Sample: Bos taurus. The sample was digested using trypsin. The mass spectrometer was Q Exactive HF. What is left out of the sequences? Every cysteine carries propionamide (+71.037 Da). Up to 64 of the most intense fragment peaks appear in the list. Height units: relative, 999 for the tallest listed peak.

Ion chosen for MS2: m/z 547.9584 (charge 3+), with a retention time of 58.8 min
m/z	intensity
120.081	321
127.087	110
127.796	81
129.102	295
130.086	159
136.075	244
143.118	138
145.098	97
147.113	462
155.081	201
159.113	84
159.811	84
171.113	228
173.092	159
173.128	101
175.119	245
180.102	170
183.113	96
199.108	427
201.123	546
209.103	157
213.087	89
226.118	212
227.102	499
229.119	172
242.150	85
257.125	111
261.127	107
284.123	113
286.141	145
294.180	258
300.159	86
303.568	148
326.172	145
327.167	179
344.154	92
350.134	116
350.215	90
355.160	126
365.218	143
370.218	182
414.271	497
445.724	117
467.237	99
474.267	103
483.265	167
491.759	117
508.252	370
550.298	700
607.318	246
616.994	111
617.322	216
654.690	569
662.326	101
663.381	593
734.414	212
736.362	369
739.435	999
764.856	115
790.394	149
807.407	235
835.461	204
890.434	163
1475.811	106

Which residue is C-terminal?
K = lysine.

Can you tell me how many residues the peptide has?
16 residues long.

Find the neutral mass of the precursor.
Mass (neutral) 1640.853 Da, computed as (m/z − 1.00728) × 3.

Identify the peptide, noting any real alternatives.
AHGLEVEATALGQAFK
Estimated confidence: near certain
Alternative assignments: none close

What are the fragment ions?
{"147.113": "y1+", "294.180": "y2+", "365.218": "y3+", "183.113": "y3++", "550.298": "y5+", "663.381": "y6+", "734.414": "y7+", "835.461": "y8+", "209.103": "b2+", "508.252": "b5+", "607.318": "b6+", "736.362": "b7+", "807.407": "b8+", "129.102": "y1-H2O+", "130.086": "y1-NH3+", "890.434": "b9-H2O+", "445.724": "b9-H2O++", "242.150": "ALG internal", "257.125": "GQA internal", "120.081": "F immonium"}

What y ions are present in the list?
y1, y2, y3, y5, y6, y7 and y8.